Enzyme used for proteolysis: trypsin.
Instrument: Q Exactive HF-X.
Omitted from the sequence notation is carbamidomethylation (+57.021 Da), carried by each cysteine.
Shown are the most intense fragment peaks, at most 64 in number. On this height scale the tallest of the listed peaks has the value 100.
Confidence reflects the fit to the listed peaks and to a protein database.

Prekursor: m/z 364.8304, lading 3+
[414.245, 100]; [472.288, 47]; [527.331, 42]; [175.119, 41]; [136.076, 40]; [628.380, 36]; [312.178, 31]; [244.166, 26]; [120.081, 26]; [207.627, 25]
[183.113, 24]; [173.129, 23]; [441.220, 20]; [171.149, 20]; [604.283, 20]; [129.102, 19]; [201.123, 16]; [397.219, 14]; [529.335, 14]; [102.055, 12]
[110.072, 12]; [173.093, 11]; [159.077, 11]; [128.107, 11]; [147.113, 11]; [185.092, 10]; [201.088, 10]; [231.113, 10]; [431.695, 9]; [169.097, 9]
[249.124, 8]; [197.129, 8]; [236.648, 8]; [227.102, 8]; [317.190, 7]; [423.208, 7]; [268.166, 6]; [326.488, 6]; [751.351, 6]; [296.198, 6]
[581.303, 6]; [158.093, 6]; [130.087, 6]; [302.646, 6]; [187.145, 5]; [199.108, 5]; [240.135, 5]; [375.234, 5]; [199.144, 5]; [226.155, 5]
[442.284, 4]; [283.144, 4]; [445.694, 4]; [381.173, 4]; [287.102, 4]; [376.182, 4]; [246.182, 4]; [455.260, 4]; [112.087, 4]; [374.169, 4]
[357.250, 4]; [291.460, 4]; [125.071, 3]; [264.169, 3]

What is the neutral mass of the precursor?
The neutral mass is 1091.469 Da, from (m/z − 1.00728) × 3.

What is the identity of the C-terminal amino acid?
The residue is arginine (R).

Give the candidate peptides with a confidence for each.
1. DPEFYEHR - very strong

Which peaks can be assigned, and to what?
102.055 [imm. E], 110.072 [imm. H], 112.087 [imm. R-NH3], 120.081 [imm. F], 136.076 [imm. Y], 158.093 [y1-NH3+], 175.119 [y1+], 185.092 [a2+], 302.646 [y4++], 312.178 [y2+], 326.488 [y7+++], 374.169 [internal PEF], 376.182 [y5++], 423.208 [y3-H2O+], 431.695 [y6-H2O++], 441.220 [y3+], 604.283 [y4+], 751.351 [y5+]